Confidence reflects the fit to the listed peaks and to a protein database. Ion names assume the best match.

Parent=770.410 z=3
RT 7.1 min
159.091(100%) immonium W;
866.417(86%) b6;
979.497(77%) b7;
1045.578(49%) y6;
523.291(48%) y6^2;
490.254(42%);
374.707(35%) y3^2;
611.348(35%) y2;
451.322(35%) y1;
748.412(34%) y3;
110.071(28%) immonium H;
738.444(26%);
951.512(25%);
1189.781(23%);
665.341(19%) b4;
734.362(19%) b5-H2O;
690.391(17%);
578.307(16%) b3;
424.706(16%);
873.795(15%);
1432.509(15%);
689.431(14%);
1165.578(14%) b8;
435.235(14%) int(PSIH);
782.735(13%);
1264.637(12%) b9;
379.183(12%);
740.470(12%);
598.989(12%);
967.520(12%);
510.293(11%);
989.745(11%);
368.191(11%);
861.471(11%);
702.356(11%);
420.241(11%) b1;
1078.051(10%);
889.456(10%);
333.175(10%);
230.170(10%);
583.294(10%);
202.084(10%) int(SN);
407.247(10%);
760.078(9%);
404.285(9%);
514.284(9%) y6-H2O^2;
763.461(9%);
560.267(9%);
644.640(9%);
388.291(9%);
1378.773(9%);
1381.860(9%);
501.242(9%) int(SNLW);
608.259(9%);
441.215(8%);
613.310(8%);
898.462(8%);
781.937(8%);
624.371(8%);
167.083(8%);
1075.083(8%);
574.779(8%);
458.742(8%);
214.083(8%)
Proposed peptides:
  [TMTpro]-DTGSSNLWVPSIHC[Carbamidomethyl]K[TMTpro] [99%]
PTMs: a TMTpro tag on the N-terminus, carbamidomethylation on C14 and a TMTpro tag on K15; Elemental formula: C89[13C]14H163N23[15N]4O30S; Theoretical neutral mass: 2308.2131 Da; Intensity explained: 55%; Bonds covered: 10 of 14; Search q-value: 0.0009; Source protein: Cathepsin D (CTSD, P07339); Location: 97-111; Protein's organism: Homo sapiens; Precursor neutral mass: 2308.208 Da; Peptide ends: one end was not made by the enzyme; Residues the ladder does not order: T2-G3, S5-N6, P10-I12

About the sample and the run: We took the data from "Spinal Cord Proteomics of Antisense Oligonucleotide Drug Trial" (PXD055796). The sample was obtained from Homo sapiens. Experimental condition: run type: fraction series; material: spinal cord tissue; extract: high-pH reversed-phase peptide fraction; fraction: 06. Peptides were generated by digestion with trypsin. Spectra were recorded on Orbitrap Astral using HCD fragmentation.